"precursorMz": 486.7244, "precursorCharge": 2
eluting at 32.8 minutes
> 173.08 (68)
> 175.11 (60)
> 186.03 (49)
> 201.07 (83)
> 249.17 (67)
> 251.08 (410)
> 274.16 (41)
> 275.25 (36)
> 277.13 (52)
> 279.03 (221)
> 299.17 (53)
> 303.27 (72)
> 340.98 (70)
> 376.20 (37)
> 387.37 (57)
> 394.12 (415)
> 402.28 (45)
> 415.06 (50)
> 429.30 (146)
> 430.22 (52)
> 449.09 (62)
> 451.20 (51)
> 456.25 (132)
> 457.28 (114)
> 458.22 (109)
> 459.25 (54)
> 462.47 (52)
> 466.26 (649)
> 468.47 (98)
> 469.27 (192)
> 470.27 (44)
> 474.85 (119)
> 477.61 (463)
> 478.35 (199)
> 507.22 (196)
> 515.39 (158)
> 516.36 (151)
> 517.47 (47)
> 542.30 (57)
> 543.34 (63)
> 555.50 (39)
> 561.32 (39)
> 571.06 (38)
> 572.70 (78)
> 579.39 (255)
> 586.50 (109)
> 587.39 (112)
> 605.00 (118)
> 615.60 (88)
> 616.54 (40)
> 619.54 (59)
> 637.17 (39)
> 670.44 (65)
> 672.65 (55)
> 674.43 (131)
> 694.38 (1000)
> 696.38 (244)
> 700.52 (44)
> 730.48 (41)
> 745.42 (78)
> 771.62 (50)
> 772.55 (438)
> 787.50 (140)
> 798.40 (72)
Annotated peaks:
ion	m/z
y1	175.11
a2	251.08
b2	279.03
y2	303.27
b3-H2O	376.20
b3	394.12
y6 2+	429.30
y3	466.26
prec-H2O 2+	477.61
b4	507.22
y4-H2O	561.32
y4	579.39
y5	694.38
b6	798.40
Possible sequences:
1. DYDIYQR (99%)
PTMs: none; Precursor mass error: -0.6 ppm; Matched intensity: 48%; Bonds covered: 6 of 6; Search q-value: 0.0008

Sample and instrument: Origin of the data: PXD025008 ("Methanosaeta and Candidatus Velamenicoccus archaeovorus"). Sample conditions: run type: fraction series; organism: Methanosaeta and Candidatus Velamenicoccus archaeovorus (enrichment culture); material: cells; medium: methanogenic medium with limonene as carbon source; extract: 10 000 S pellet (10kS cells); fraction: gel slice 10. The protease used was trypsin. Instrument: LTQ Orbitrap Velos, CID. Fragments were measured at unit resolution, so match them within 0.5 m/z.